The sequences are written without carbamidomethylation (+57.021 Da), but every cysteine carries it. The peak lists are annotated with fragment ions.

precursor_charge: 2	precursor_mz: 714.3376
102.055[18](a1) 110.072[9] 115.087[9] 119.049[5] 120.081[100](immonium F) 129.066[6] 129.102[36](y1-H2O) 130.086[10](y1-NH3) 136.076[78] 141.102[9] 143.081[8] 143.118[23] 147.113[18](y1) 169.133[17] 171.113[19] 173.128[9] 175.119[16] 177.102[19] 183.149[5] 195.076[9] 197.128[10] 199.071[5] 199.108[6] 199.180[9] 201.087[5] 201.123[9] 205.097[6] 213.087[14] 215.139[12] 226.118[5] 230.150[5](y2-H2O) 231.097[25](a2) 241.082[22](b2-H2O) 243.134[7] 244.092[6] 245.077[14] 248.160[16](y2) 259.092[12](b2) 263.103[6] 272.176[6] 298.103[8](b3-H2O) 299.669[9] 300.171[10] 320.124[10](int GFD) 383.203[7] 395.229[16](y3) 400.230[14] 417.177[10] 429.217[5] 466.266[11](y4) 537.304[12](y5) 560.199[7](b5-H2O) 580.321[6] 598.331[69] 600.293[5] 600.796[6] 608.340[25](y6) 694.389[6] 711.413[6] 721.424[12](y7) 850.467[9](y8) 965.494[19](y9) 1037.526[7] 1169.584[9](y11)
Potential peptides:
#1 EEGFDEIAAAFTK (prob. 0.99)
Mods: none
Molecular formula: C64H94N14O23
Theoretical neutral mass: 1426.6616 Da
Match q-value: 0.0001
Protein match: Rubrerythrin (Cthe_0860, A3DDR5)
Position in protein: 117-129
Observed mass: 1426.661 Da

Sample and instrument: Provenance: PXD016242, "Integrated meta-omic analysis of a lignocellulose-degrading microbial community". Experimental condition: organism: SEM1b microbial consortium (Ruminiclostridium thermocellum, Coprothermobacter proteolyticus, Methanothermobacter thermautotrophicus and others); material: cells from culture; medium: spruce cellulose medium; time: 23 h. Cleavage enzyme: trypsin. The instrument in this experiment was Q Exactive; ions were fragmented by HCD.